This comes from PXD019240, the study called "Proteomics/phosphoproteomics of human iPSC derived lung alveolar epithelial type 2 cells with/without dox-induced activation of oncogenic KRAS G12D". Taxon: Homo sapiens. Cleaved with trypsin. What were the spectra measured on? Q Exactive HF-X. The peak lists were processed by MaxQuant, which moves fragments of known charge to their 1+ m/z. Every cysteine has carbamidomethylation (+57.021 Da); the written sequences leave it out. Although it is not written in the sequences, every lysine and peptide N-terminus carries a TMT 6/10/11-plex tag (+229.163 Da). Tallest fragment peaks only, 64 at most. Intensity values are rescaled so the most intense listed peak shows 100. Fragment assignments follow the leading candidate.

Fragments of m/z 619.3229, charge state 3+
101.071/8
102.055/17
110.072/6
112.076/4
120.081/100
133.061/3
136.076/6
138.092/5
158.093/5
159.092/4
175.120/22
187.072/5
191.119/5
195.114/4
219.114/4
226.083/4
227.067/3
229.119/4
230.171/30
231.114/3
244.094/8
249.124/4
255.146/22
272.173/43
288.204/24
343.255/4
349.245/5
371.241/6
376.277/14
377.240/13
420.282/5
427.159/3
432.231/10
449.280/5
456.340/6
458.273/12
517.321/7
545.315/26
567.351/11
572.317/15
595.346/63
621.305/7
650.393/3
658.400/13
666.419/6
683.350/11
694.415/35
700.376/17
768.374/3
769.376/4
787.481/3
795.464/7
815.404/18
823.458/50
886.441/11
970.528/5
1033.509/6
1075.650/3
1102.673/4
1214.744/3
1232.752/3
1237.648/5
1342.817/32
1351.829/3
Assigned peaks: 120.08: imm F; 595.35: b3; 823.46: b5; 272.17: y2; 694.42: b4; 230.17: whole tag; 175.12: y1; 255.15: y2-NH3; 815.40: y7; 700.38: y6; 102.06: imm E; 572.32: y5; 377.24: b1; 458.27: y4; 567.35: a3; 886.44: y8; 683.35: y6-NH3; 101.07: imm Q; 244.09: internal DQ; 795.46: a5; 1033.51: y9; 371.24: y3; 666.42: a4; 187.07: internal AD; 420.28: a2; 970.53: b6; 191.12: internal AF-CO; 158.09: y1-NH3; 349.25: a1; 219.11: internal AF; 229.12: internal VE
Call: FAFVEFADQNSVPR - 99%
Calculated mass: 1854.9467 Da
Intensity explained: 71%
Cleavages seen: 12 of 13
Source protein: Splicing regulatory glutamine/lysine-rich protein 1 (SREK1, Q8WXA9)
Protein's organism: Homo sapiens
Order taken from the database: A2-F3